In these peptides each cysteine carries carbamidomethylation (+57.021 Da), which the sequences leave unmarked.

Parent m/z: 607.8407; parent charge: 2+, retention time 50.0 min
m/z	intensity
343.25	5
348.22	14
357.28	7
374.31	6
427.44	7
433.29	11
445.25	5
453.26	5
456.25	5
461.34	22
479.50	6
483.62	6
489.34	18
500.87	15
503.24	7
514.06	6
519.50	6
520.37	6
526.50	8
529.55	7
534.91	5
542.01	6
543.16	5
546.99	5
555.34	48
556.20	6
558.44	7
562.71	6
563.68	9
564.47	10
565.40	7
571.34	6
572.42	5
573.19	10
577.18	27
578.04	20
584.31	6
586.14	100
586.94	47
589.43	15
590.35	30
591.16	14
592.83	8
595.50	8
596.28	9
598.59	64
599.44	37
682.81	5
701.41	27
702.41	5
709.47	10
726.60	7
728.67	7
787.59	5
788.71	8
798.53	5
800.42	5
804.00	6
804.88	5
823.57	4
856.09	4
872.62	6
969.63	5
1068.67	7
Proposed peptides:
- VDQK[+43.0058]VIDQVK	fairly confident, 90%
PTMs: carbamylation on K4
Calculated mass: 1213.6667 Da
Mass error: +0.2 ppm
Intensity explained: 26%
Cleavages seen: 7 of 9
Source protein: NADH dehydrogenase (ahpF, P42974)
Protein's organism: Bacillus subtilis
Observed mass: 1213.667 Da
Stretches of unproven order: V1-D2, V5-I6
Annotated peaks: 343.25 -> b3 | 357.28 -> y3-NH3 | 374.31 -> y3 | 489.34 -> y4 | 500.87 -> y8++ | 584.31 -> y5-H2O | 595.50 -> b5-H2O | 596.28 -> b5-NH3 | 598.59 -> prec-H2O++ | 701.41 -> y6 | 702.41 -> y6 13C | 709.47 -> b6-NH3 | 726.60 -> b6 | 823.57 -> b7-H2O | 872.62 -> y7 | 969.63 -> b8 | 1068.67 -> b9

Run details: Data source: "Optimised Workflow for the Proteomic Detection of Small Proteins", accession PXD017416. Species: Bacillus subtilis subsp. subtilis str. 168. enzyme=trypsin. These are CID spectra. Fragment tolerance: 0.5 m/z.